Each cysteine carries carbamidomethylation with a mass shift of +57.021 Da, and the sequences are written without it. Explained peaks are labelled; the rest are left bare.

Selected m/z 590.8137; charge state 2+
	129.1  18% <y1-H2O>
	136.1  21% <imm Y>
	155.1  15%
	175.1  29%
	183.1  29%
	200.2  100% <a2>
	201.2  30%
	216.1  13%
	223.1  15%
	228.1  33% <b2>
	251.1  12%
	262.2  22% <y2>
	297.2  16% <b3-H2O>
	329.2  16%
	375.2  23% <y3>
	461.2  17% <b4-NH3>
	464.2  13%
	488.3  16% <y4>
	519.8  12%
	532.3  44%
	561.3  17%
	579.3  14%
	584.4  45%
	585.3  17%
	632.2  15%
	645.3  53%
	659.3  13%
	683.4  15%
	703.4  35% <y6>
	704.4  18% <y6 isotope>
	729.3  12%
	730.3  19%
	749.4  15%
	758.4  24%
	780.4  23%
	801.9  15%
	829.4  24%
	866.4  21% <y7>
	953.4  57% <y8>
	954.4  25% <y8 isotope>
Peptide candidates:
  NLSYSQLLDK (prob. 99%)
Theoretical neutral mass: 1179.6136 Da
Error: -0.6 ppm
Cleavages seen: 6 of 9
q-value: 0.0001
From protein: ATP-dependent zinc metalloprotease FtsH (ftsH, Q10ZF7)
Residues: 77-86
Taxon: Trichodesmium erythraeum
Observed mass: 1179.613 Da

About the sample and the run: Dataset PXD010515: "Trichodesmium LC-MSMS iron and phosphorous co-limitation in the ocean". Origin (species): Trichodesmium erythraeum IMS101. Digestion of the proteins employed trypsin. The instrument in this experiment was Orbitrap Fusion. Fragments were measured at unit resolution, so match them within 0.5 m/z.